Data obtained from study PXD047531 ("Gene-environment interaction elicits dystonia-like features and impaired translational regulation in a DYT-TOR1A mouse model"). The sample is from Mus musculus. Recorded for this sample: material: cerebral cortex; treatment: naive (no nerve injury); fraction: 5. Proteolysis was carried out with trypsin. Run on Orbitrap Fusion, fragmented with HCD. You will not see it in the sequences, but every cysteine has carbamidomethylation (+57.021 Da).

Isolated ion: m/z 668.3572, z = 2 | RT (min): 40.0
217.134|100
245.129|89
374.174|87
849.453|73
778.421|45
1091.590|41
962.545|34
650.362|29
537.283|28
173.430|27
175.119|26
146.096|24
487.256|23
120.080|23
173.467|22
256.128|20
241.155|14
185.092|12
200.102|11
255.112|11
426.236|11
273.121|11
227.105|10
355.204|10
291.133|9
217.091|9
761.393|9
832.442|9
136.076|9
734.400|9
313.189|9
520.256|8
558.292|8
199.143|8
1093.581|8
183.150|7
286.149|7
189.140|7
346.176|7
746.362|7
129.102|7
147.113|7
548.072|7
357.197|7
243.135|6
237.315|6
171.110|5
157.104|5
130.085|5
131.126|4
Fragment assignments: 120.080 = Imm-F, 136.076 = Imm-Y, 146.096 = a1, 175.119 = y1, 200.102 = AQ internal, 217.134 = a2, 243.135 = EL internal, 245.129 = b2, 286.149 = y2-17, 313.189 = LAQ internal, 346.176 = a3, 374.174 = b3, 487.256 = b4, 520.256 = y4-17, 537.283 = y4, 558.292 = b5, 650.362 = y5, 761.393 = y6-17, 778.421 = y6, 832.442 = y7-17, 849.453 = y7, 962.545 = y8, 1091.590 = y9
Proposed sequence: (+26)-FAELAQIYAQR (good)
Calculated monoisotopic mass: 1334.6983 Da
Cleavages seen: 7 of 10
Protein: Omega-amidase NIT2 (Nit2, Q9JHW2)
Observed mass: 1334.700 Da
Order taken from the database: F1-A2, Y8-Q10